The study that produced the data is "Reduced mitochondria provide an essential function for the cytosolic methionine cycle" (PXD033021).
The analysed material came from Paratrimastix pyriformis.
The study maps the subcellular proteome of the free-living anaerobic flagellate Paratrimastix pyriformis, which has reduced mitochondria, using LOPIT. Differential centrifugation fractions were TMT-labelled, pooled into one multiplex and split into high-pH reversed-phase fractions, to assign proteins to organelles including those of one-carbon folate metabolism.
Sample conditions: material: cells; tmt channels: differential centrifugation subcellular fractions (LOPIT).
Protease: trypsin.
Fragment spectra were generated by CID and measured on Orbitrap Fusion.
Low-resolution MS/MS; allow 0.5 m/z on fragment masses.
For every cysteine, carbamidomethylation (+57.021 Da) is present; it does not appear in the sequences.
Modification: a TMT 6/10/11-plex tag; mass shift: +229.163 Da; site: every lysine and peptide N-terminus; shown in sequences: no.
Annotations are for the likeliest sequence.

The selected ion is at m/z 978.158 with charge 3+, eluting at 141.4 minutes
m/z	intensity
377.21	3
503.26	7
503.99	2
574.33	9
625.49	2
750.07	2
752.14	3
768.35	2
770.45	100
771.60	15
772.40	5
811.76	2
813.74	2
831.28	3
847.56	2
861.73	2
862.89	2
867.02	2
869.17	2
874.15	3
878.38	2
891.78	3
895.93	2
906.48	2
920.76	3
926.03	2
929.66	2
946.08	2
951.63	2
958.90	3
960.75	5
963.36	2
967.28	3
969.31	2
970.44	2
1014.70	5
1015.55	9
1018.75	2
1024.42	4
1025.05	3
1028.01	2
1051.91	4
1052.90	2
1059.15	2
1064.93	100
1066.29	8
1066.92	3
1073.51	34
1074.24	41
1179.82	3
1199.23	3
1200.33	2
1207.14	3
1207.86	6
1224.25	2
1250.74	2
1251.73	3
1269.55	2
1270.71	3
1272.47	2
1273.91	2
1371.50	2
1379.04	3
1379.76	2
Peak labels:
503.26 → y4
574.33 → y5 +A
770.45 → y7 +PV
906.48 → b6
1179.82 → b8 +CI
1250.74 → b9 +A
1379.76 → b23^2
1073.51 → b17-H2O^2
771.60 → y7 M+1
Peptide: ATLLYDCIAQSNGYYTVPVAPACR
Probability correct: 0.90
Mods: only the fixed ones
Calculated mass: 2931.4462 Da
Matched intensity: 37%
Organism: Paratrimastix pyriformis
Precursor neutral mass: 2931.452 Da
Residues the ladder does not order: A1-D6, C7-I8, Q10-V17, P18-V19, P21-C23